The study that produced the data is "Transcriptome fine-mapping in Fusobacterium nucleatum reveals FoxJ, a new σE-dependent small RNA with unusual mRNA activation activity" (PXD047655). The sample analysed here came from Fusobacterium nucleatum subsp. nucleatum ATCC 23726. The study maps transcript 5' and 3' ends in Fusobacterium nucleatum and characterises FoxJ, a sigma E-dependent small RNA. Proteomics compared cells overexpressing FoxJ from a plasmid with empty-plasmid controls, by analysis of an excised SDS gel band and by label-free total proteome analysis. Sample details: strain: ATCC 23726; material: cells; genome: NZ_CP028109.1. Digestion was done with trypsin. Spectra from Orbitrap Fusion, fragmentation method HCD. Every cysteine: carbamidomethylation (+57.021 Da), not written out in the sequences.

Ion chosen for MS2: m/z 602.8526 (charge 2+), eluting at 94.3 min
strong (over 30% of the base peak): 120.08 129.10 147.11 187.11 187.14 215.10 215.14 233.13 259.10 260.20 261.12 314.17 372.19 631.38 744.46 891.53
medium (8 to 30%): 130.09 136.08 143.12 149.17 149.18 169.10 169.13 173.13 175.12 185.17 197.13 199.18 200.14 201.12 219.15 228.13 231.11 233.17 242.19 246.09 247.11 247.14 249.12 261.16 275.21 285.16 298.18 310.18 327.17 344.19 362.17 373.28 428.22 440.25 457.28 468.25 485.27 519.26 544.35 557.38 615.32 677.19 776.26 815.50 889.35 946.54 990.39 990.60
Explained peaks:
ion	m/z
y1 +K	147.11
y2 +I	260.20
y3 +I	373.28
y5 +GN	544.35
y6 +S	631.38
y7 +L	744.46
y8 +F	891.53
y9 +V	990.60
b2 +VD	215.10
b3 +V	314.17
y1-H2O	129.10
y1-NH3	130.09
y2-H2O	242.19
a2	187.11
internal-SGN	259.10
internal-GNI	285.16
internal-DVF	362.17
internal-LSGN	372.19
imm F	120.08
Shortlist: {"VDVFLSGNIIK": "very strong, 99%"}
Modified residues: none
Chemical formula: C56H93N13O16
Theoretical neutral mass: 1203.6863 Da
Precursor error: +3.6 ppm
Bond coverage: 8 of 10
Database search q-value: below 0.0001
Measured neutral mass: 1203.691 Da